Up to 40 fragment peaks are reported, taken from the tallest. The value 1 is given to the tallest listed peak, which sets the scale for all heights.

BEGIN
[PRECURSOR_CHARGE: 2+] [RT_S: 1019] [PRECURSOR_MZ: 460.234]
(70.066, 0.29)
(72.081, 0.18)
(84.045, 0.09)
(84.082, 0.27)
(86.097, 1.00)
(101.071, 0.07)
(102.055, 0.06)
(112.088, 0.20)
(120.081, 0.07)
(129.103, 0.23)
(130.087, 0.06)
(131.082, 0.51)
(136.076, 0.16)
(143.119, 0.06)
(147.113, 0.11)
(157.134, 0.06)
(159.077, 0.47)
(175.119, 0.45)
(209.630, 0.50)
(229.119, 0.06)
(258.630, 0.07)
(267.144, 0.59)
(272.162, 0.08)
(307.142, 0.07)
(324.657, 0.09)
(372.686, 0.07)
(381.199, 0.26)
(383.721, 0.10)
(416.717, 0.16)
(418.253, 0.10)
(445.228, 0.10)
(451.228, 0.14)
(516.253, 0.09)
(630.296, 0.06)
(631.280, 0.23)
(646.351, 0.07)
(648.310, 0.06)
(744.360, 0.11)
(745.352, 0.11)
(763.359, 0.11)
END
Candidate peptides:
* SALDDSRR (0.99)
Modifications: none
Elemental formula: C35H62N14O15
Bond coverage: 6 of 7
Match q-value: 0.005
Source protein: AP-2 complex subunit alpha-1 (Ap2a1, P17426)
Peak annotations: 86.10: immonium L/I | 112.09: immonium R-17 | 131.08: a2 | 159.08: b2 | 175.12: y1 | 229.12: int. LD | 258.63: y4-17(2+) | 267.14: y4(2+) | 272.16: b3 | 324.66: y5(2+) | 372.69: y6-17(2+) | 381.20: y6(2+) | 416.72: y7(2+) | 418.25: y3 | 451.23: precursor-18(2+) | 516.25: y4-17 | 630.30: y5-18 | 631.28: y5-17 | 648.31: y5 | 744.36: y6-17 | 745.35: b7

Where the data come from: Taxonomy: Mus musculus. Cleavage enzyme: trypsin. Instrument: Q Exactive; fragmentation: HCD.